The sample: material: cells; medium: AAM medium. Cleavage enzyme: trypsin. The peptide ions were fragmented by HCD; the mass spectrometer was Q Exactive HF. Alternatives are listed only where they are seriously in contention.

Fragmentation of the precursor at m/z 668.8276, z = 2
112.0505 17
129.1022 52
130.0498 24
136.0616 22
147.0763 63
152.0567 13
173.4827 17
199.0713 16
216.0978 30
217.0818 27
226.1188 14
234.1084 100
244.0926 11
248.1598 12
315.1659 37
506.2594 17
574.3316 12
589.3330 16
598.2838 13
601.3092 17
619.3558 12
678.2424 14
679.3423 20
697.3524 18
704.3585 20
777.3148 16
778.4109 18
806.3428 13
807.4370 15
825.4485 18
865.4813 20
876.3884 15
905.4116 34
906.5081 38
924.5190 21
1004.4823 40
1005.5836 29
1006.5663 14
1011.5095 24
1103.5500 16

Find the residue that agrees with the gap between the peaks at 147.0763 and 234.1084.
The interval measures 87.0321 and matches serine (S), residue mass 87.0320.

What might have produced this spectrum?
KVPQS[Phospho]GEVVVSQ [99%]

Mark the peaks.
y2 234.1084 | y1 147.0763 | b9 1004.4823 | b9-H3PO4 906.5081 | y3-H2O 315.1659 | b8 905.4116 | y2-H2O 216.0978 | y2-NH3 217.0818 | y1-NH3 130.0498 | y10-H3PO4 1011.5095 | b10 1103.5500 | b8-H3PO4 807.4370 | int PQ 226.1188 | b7 806.3428

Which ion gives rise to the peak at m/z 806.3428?
The peak at m/z 806.3428 belongs to b7, i.e. the first 7 residues (KVPQSGE), charge 1+.